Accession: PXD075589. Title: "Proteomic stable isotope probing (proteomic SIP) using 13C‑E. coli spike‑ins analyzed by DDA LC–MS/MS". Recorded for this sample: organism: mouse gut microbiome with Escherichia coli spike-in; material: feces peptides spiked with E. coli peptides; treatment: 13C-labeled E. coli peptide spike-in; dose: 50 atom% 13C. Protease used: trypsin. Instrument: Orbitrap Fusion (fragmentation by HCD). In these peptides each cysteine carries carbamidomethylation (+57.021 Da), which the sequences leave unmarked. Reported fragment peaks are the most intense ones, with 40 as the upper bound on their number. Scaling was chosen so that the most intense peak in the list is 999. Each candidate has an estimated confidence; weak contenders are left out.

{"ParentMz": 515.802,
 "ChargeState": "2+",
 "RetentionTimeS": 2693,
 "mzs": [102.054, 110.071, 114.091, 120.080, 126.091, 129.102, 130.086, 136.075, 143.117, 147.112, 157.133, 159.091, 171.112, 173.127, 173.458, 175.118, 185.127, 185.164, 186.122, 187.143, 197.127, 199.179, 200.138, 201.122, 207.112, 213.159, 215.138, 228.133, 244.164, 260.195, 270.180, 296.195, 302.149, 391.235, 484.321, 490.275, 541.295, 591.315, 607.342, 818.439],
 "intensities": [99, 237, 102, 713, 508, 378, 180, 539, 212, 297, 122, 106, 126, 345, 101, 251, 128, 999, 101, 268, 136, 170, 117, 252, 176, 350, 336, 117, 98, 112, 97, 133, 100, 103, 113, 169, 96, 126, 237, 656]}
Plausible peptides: {"VLGAVAEIMK": "99%"}
Formula: C46H83N11O13S
Monoisotopic mass: 1029.5893 Da
Neutral mass: 1029.589 Da
What each peak is:
imm. E: 102.054
y1-H2O: 129.102
y1-NH3: 130.086
y1: 147.112
a2: 185.164
b2: 213.159
internal GAV: 228.133
b3: 270.180
y3: 391.235
y5: 591.315
y8: 818.439